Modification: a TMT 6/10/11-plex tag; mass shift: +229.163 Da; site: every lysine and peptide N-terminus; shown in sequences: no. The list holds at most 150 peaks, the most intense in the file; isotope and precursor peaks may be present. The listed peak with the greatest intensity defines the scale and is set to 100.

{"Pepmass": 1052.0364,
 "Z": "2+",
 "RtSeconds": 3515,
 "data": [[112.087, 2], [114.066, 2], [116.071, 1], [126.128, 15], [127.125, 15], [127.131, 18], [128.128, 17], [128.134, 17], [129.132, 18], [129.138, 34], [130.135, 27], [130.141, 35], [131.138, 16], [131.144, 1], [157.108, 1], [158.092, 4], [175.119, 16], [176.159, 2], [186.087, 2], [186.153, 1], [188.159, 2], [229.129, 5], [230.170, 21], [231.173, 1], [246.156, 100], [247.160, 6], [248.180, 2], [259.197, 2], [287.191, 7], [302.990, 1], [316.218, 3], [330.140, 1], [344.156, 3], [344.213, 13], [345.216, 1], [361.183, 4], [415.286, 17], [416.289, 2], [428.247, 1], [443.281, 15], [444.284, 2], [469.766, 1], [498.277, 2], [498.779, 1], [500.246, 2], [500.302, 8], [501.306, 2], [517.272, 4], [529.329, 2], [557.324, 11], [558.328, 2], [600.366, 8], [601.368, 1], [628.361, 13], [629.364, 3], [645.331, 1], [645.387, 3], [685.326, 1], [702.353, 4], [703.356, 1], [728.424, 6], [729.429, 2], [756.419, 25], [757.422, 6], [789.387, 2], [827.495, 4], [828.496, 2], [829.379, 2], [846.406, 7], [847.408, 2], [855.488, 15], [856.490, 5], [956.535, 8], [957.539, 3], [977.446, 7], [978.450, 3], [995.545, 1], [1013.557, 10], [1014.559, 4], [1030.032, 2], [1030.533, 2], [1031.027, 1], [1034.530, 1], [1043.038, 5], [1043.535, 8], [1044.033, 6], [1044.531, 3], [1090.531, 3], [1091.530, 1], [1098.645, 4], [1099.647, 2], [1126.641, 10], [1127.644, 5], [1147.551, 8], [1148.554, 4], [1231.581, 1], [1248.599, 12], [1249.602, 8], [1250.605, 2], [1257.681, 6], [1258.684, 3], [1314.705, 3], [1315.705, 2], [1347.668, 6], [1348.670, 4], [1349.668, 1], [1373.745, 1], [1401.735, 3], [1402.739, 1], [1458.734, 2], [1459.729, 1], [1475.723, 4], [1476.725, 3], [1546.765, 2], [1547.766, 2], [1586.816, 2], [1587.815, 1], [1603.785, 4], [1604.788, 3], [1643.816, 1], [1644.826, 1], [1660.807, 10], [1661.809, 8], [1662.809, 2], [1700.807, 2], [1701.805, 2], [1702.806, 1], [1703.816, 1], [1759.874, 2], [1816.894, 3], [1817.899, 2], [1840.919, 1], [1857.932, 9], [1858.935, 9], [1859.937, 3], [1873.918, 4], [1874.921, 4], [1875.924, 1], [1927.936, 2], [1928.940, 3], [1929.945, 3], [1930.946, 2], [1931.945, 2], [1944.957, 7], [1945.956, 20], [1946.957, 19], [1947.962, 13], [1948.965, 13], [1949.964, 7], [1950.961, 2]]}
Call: GGVGGAQVTGLMGSGQGVDAR
Match confidence: very high
PTMs: only the fixed ones
Molecular formula: C83[13C]4H148N27[15N]O30S
Calculated monoisotopic mass: 2102.0741 Da
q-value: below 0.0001
Marked peaks:
- y1, 175.119
- y2, 246.156
- y3, 361.183
- y5, 517.272
- y6, 645.331
- y7, 702.353
- y8, 789.387
- y9, 846.406
- y10, 977.446
- y11, 1090.531
- y12, 1147.551
- y13, 1248.599
- y14, 1347.668
- y15, 1475.723
- y16, 1546.765
- y17, 1603.785
- y18, 1660.807
- y19, 1759.874
- y20, 1816.894
- b1, 287.191
- b2, 344.213
- b3, 443.281
- b4, 500.302
- b5, 557.324
- b6, 628.361
- b7, 756.419
- b8, 855.488
- b9, 956.535
- b10, 1013.557
- b11, 1126.641
- b12, 1257.681
- b13, 1314.705
- b14, 1401.735
- b16, 1586.816
- b19, 1857.932
- y1-H2O, 157.108
- y1-NH3, 158.092
- y2-NH3, 229.129
- y3-NH3, 344.156
- y5-NH3, 500.246
- y7-NH3, 685.326
- y9-NH3, 829.379
- y13-NH3, 1231.581
- b10-H2O, 995.545
- b19-NH3, 1840.919
- a1, 259.197
- a2, 316.218
- a3, 415.286
- a5, 529.329
- a6, 600.366
- a7, 728.424
- a8, 827.495
- a11, 1098.645
- a14, 1373.745
- p-H2O²⁺, 1043.038
- p-NH3²⁺, 1043.535
- internal-GQ, 186.087
- internal-GSGQ, 330.140
- R-NH3 immonium, 112.087
- cleaved tag, 230.170
- reporter ion, 126.128
- reporter ion, 127.125
- reporter ion, 127.131
- reporter ion, 128.128
- reporter ion, 128.134
- reporter ion, 129.132
- reporter ion, 129.138
- reporter ion, 130.135
- reporter ion, 130.141
- reporter ion, 131.138
- reporter ion, 131.144
- cleaved tag 13C, 231.173
- y2 13C, 247.160
- b2 13C, 345.216
- a3 13C, 416.289
- b3 13C, 444.284
- b4 13C, 501.306
- b5 13C, 558.328
- a6 13C, 601.368
- b6 13C, 629.364
- y7 13C, 703.356
- a7 13C, 729.429
- b7 13C, 757.422
- a8 13C, 828.496
- y9 13C, 847.408
- b8 13C, 856.490
- b9 13C, 957.539
- y10 13C, 978.450
- b10 13C, 1014.559
- p-NH3²⁺ 13C, 1044.033
- p-NH3²⁺ 13C2, 1044.531
- y11 13C, 1091.530
- a11 13C, 1099.647
- b11 13C, 1127.644
- y12 13C, 1148.554
- y13 13C, 1249.602
- y13 13C2, 1250.605
- b12 13C, 1258.684
- b13 13C, 1315.705
- y14 13C, 1348.670
- y14 13C2, 1349.668
- b14 13C, 1402.739
- y15 13C, 1476.725
- y16 13C, 1547.766
- b16 13C, 1587.815
- y17 13C, 1604.788
- y18 13C, 1661.809
- y18 13C2, 1662.809
- y20 13C, 1817.899
- b19 13C, 1858.935
- b19 13C2, 1859.937

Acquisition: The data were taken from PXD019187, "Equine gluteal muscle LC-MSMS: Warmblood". The specimen is from Equus caballus. Experimental condition: strain: Warmblood; material: gluteus medius muscle; mixed groups: myofibrillar myopathy and control horses in one TMT10 set; extract: RIPA buffer protein extract, tryptic peptides. Digestion protease: trypsin. The peptides were measured on Q Exactive HF.